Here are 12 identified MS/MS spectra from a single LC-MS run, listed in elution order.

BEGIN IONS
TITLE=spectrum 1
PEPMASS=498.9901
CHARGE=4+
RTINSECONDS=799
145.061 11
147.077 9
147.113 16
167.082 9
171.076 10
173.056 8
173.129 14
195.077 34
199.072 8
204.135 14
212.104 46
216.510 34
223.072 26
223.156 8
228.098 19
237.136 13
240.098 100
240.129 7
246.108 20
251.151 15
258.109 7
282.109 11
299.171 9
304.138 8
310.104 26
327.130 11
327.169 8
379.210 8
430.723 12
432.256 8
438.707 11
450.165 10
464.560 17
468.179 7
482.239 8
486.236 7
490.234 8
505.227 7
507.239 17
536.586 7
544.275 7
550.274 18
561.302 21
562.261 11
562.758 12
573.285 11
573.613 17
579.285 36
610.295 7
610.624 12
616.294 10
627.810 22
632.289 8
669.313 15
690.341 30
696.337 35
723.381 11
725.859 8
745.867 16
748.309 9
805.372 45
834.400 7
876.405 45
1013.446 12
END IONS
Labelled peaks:
- 147.11: y1 +K
- 432.26: y3 +RE
- 561.30: y4 +E
- 690.34: y5 +E
- 805.37: y6 +D
- 876.41: y7 +A
- 438.71: y7++
- 507.24: y8++ +H
- 627.81: y10++ +LQ
- 696.34: y11++ +H
- 464.56: y11+++
- 745.87: y12++ +V
- 550.27: y14+++ +GT
- 579.29: y15+++ +S
- 258.11: b2 +EQ
- 544.28: y4-NH3
- 562.26: y9-H2O++
- 562.76: y9-NH3++
- 240.10: b2-H2O
- 327.13: b3-H2O
- 145.06: int. SG
- 223.16: int. HL-CO
- 228.10: int. SGT-H2O
- 237.14: int. VH
- 246.11: int. SGT
- 251.15: int. HL
- 379.21: int. HLQ
Best match: EQSGTVHLQHADEEREK (confident)
Theoretical neutral mass: 1991.9297 Da

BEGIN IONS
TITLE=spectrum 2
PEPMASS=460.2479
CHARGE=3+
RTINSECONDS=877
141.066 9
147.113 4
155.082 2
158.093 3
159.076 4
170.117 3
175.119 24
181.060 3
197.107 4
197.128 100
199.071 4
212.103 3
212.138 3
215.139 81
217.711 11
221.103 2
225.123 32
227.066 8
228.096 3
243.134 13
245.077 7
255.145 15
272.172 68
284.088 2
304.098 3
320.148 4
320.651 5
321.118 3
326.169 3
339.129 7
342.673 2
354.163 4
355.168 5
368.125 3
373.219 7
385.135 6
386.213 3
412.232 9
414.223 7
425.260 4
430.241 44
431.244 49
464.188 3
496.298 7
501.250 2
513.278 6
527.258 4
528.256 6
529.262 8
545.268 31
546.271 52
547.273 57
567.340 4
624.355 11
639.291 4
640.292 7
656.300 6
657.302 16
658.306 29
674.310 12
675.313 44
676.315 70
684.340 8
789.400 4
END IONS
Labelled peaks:
- 175.12: y1 +R
- 425.26: y3 +LH
- 496.30: y4 +A
- 567.34: y5 +A
- 624.36: y6 +G
- 513.28: b5
- 684.34: b7 +NG
- 342.67: b7++
- 158.09: y1-NH3
Best match: RGAEVNGAGAALHR (fairly confident)
Theoretical neutral mass: 1377.7225 Da
Likely co-fragmented peptide: ELEDGTPR (2+), giving b2 243.13, y2 272.17, y3 373.22, y4 430.24, y5 545.27, y6 674.31

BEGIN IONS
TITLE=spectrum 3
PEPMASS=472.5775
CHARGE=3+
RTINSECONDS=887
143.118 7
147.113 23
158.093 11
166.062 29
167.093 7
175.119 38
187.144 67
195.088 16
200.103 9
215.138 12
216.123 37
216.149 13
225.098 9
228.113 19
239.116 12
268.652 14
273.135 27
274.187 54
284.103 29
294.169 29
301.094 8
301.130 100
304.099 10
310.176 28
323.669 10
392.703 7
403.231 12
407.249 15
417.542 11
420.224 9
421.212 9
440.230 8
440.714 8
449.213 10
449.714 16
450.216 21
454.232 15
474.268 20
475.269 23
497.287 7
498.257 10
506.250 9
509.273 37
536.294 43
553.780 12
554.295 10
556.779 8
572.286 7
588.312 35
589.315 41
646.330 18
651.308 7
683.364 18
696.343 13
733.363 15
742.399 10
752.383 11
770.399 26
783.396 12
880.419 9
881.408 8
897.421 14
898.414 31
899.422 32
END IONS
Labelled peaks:
- 147.11: y1 +K
- 310.18: y2 +Y
- 509.27: y4 +AQ
- 646.33: y5 +H
- 323.67: y5++
- 733.36: y6 +S
- 880.42: y7 +F
- 440.71: y7++
- 294.17: b2 +RH
- 407.25: b3 +L
- 536.29: b4 +E
- 268.65: b4++
- 683.36: b5 +F
- 770.40: b6 +S
- 454.23: b7++ +H
- 553.78: b9++ +AQ
- 420.22: y3-H2O
- 421.21: y3-NH3
- 752.38: b6-H2O
- 742.40: a6
Best match: RHLEFSHAQYK (confident)
Theoretical neutral mass: 1414.7106 Da

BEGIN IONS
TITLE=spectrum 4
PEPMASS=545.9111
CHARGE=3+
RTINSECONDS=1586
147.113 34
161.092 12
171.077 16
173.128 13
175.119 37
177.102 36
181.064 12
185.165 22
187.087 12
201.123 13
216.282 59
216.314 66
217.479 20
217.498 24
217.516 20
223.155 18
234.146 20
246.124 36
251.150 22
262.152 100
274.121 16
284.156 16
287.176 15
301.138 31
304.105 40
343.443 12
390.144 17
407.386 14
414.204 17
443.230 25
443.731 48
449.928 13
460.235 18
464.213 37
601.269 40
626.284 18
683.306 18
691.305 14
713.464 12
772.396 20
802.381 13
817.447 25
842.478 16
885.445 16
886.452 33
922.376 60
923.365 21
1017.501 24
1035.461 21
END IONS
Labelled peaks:
- 175.12: y1 +R
- 262.15: y2 +S
- 464.21: y4 +SD
- 601.27: y5 +H
- 301.14: y5++
- 414.20: b4
- 922.38: b8
- 1035.46: b9 +I
Best match: ARADMFDDIHSDSR (fairly confident)
Theoretical neutral mass: 1634.7107 Da

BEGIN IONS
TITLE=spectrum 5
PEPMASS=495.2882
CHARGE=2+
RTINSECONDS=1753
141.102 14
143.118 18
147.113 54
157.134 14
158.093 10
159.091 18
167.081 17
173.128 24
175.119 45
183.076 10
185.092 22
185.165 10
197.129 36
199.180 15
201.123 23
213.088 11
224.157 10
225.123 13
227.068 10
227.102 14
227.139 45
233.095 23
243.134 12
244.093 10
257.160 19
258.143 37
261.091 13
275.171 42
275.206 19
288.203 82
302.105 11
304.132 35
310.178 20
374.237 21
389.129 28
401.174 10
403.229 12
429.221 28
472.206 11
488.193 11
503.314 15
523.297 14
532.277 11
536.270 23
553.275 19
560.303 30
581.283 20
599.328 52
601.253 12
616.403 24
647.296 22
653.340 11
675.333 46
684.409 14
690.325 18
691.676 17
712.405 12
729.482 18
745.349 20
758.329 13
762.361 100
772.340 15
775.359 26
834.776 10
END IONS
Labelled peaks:
- 147.11: y1 +K
- 275.21: y2 +K
- 503.31: y4 +EV
- 616.40: y5 +L
- 729.48: y6 +L
- 261.09: b2 +EM
- 233.10: a2
Best match: EMLLEVKK (fairly confident)
Theoretical neutral mass: 988.5627 Da
Likely co-fragmented peptide: RSGQLGLQDEDLR (3+), giving y1 175.12, y2 288.20, y3 403.23, b4 429.22, y5 647.30, b7 712.41, y6 775.36

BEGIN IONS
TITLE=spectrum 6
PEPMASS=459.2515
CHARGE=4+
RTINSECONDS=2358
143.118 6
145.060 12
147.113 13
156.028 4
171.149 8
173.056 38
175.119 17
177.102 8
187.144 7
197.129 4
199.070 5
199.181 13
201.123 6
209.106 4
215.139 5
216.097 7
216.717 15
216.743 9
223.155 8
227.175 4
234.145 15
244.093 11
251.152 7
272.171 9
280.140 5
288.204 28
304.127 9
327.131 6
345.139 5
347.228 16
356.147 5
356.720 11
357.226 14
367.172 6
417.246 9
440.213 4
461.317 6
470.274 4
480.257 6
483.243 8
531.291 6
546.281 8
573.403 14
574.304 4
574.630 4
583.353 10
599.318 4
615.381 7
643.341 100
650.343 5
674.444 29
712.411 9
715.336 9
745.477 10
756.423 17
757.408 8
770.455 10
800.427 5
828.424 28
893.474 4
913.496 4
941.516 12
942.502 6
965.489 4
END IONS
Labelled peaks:
- 175.12: y1 +R
- 288.20: y2 +I
- 417.25: y3 +E
- 546.28: y4 +E
- 643.34: y5 +P
- 756.42: y6 +L
- 893.47: y7 +H
- 574.30: y15+++
- 227.18: b2 +IL
- 583.35: b5 +RAE
- 941.52: b9
- 199.18: a2
- 280.14: int. AAH
- 356.15: int. PEE
- 367.17: int. SAAH
- 470.27: int. LRAE
Best match: ILRAEESAAHLPEEIR (confident)
Theoretical neutral mass: 1832.9745 Da

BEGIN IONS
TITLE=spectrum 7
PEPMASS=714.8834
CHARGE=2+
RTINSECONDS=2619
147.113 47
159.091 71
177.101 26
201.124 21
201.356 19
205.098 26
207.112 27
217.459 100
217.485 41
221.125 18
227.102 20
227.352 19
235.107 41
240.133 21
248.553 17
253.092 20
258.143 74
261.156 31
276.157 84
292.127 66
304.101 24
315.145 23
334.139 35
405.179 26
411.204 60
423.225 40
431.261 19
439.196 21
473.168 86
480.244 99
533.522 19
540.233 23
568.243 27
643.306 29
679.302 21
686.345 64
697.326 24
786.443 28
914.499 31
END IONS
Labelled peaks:
- 147.11: y1 +K
- 261.16: y2 +N
- 431.26: y4 +AV
- 786.44: y9
- 914.50: y10 +Q
- 201.12: b2 +LS
- 159.09: W immonium
Best match: LSWQQGGVAAAVNK (fairly confident)
Theoretical neutral mass: 1427.7521 Da

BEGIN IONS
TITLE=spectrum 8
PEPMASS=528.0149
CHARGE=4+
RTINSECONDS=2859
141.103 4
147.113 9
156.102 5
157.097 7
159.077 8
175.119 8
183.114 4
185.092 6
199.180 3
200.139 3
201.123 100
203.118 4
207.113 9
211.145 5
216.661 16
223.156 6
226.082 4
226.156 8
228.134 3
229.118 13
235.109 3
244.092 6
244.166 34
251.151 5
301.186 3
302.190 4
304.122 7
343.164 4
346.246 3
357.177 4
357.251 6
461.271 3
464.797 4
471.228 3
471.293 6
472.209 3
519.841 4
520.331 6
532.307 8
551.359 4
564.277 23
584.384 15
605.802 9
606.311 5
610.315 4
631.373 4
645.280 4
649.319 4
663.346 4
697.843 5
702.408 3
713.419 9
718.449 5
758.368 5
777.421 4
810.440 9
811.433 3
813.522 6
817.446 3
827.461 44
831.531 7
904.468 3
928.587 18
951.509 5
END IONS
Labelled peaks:
- 147.11: y1 +K
- 346.25: y3 +AK
- 461.27: y4 +D
- 532.31: y5 +A
- 631.37: y6 +V
- 702.41: y7 +A
- 817.45: y8 +D
- 904.47: y9 +S
- 235.11: b2 +AY
- 645.28: b5 +C[+57.0215]HI
- 758.37: b6 +L
- 207.11: a2
Best match: AYC[+57.0215]HILLGNYSDAVADAKK (fairly confident)
Theoretical neutral mass: 2108.0361 Da

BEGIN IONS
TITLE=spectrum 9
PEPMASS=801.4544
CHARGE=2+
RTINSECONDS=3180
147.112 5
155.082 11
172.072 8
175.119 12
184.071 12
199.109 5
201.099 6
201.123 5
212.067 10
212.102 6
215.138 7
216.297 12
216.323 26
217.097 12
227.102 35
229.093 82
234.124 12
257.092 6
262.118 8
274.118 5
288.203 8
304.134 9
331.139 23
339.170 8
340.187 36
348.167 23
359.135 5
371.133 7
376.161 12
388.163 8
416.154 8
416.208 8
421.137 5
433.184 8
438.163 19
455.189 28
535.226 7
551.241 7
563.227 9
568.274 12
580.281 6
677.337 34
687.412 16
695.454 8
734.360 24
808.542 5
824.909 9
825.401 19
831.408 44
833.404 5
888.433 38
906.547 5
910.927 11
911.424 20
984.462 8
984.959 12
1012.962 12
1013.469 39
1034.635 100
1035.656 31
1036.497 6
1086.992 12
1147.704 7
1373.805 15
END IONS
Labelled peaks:
- 147.11: y1 +K
- 695.45: y6
- 808.54: y7 +L
- 1034.64: y9 +PE
- 1147.70: y10 +I
- 1373.81: y12 +PE
- 687.41: y12++
- 229.09: b2 +NN
- 455.19: b4 +PE
- 568.27: b5 +I
- 212.07: b2-NH3
- 438.16: b4-NH3
- 551.24: b5-NH3
- 201.10: a2
- 340.19: int. PEI
Best match: NNPEIPELPRPVVK (fairly confident)
Theoretical neutral mass: 1600.8937 Da

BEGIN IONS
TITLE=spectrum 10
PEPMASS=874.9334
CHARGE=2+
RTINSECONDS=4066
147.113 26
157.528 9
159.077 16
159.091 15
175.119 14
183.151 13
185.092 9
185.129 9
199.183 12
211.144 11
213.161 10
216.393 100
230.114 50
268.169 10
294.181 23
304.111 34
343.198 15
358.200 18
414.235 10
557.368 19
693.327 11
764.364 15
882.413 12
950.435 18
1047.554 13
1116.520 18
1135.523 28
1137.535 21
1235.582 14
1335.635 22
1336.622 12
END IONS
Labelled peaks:
- 147.11: y1 +K
- 693.33: y6
- 764.36: y7 +A
- 950.44: y8 +W
- 1135.52: y10 +NA
- 1335.64: y12 +TV
- 159.08: b2 +SA
- 230.11: b3 +A
- 343.20: b4 +L
- 414.24: b5 +A
- 159.09: W immonium
Best match: SAALATVNAWAEQTGMK (confident)
Theoretical neutral mass: 1747.8563 Da

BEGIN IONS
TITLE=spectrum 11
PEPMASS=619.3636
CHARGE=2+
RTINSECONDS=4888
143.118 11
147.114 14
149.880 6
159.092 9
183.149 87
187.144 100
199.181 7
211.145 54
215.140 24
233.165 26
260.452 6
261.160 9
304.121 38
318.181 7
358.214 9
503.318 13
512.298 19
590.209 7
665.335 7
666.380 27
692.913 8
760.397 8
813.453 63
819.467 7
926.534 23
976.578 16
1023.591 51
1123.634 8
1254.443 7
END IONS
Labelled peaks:
- 147.11: y1 +K
- 503.32: y5
- 666.38: y6 +Y
- 813.45: y7 +F
- 926.53: y8 +L
- 1023.59: y9 +P
- 512.30: y9++
- 215.14: b2 +TL
- 187.14: a2
- 183.15: int. LP-CO
- 211.15: int. LP
- 233.17: int. LF-CO
- 261.16: int. LF
- 358.21: int. PLF
- 665.34: int. PLFYGS
Best match: TLPLFYGSIVK (confident)
Theoretical neutral mass: 1236.7118 Da

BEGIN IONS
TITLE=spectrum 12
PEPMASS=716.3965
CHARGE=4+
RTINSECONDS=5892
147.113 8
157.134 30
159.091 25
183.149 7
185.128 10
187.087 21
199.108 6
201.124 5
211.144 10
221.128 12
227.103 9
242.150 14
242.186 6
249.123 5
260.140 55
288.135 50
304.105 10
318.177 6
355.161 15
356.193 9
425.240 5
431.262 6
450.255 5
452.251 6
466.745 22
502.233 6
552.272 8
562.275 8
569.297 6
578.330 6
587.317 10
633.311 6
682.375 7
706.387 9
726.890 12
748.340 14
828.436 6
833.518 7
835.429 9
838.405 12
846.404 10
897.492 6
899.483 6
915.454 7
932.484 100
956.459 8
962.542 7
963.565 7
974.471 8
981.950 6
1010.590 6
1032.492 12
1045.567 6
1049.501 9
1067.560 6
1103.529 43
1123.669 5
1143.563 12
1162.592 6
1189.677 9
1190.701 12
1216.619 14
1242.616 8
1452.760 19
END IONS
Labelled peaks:
- 147.11: y1 +K
- 450.26: y4 +TTT
- 587.32: y5 +H
- 899.48: y8 +ALQ
- 1143.56: y10 +DE
- 1242.62: y11 +V
- 1452.76: y13 +PL
- 726.89: y13++
- 1067.56: y19++
- 288.14: b2 +TW
- 569.30: y5-H2O
- 260.14: a2
- 355.16: int. PEQ
- 425.24: int. PLVD
- 682.38: int. PEQTIL
- 159.09: W immonium
Best match: TWVTLKPEQTILPLVDEALQHTTTK (fairly confident)
Theoretical neutral mass: 2861.5539 Da
Likely co-fragmented peptide: FLVHDSFWALPEQFLGNK (3+), giving y3 318.18, y4 431.26, y5 578.33, y6 706.39, y7 835.43, y8 932.48, b8 1032.49, y9 1045.57, b9 1103.53, b10 1216.62

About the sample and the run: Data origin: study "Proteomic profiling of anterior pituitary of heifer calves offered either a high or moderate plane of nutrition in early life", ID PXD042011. The analysed material came from Bos taurus. The sample: material: anterior pituitary; time: 21 weeks of age. Protein digestion was performed with trypsin. Mass spectrometer Q Exactive HF, fragmentation HCD.